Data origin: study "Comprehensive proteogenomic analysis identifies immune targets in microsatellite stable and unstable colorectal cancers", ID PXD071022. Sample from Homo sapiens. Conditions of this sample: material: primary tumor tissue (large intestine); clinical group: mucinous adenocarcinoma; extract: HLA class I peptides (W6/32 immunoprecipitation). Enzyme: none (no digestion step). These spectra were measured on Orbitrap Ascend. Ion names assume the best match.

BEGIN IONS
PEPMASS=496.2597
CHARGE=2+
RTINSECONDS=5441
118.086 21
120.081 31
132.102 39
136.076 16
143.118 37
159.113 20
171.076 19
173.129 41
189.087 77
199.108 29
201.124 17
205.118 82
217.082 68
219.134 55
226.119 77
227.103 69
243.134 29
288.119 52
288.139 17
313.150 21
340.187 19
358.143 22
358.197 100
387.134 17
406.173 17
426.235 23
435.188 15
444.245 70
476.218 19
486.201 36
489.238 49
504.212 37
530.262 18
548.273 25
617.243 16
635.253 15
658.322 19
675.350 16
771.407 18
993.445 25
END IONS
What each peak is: Imm-F at 120.081 | y1 at 132.102 | a2 at 189.087 | y2-H2O at 201.124 | b2 at 217.082 | y2 at 219.134 | b3 at 288.119 | PQS internal at 313.150 | y4-H2O at 426.235 | b4 at 435.188 | y4 at 444.245 | b5-H2O at 530.262 | b5 at 548.273
Interpretation: SEAFLPQSI, 0.99
PTMs: none
Chemical formula: C45H70N10O15
Theoretical neutral mass: 990.5022 Da
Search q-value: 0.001
Taxon: Homo sapiens
Measured neutral mass: 990.505 Da
Looks chimeric with: SEMGVMPEI (2+, m/z 496.73): y3 at 358.197 | y4 at 489.238 | b5 at 504.212 | b6 at 635.253